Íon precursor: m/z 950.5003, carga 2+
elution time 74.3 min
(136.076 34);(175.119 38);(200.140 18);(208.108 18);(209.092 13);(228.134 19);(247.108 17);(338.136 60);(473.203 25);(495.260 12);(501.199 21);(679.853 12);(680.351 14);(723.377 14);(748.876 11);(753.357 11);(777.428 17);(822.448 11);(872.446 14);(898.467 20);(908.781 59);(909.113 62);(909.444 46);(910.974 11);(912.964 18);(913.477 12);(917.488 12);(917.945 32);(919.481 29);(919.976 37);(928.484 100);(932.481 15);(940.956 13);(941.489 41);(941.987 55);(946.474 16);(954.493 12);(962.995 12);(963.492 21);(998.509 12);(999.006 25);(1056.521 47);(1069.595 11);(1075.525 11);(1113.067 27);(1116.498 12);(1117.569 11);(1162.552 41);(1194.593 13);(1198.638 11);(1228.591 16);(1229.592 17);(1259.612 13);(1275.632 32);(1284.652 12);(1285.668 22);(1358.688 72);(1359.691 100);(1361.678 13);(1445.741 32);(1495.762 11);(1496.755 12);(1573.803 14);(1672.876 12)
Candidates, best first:
  QVVQGLLSETYLEAH(+57.02)R, 0.50
  QVVQGLLSETYLE(+57.02)AHR, 0.20
Neutral mass: 1898.986 Da
Fragment matches (first sequence):
ion	m/z
Imm-Y	136.076
y1	175.119
a2	200.140
b2	228.134
b5-NH3	495.260
y12(2+)	723.377
precursor-H2O(2+)	941.489
precursor-NH3(2+)	941.987
y7	946.474
y8	1075.525
y9	1162.552
y10	1275.632
y12	1445.741
y13	1573.803
y14	1672.876

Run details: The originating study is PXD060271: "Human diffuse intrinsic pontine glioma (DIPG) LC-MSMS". In terms of species, the sample is from Homo sapiens. Sample conditions: material: cells; extract: anti-Flag immunoprecipitation. The peptides result from digestion with trypsin. The instrument was Q Exactive HF, and the fragmentation method was HCD.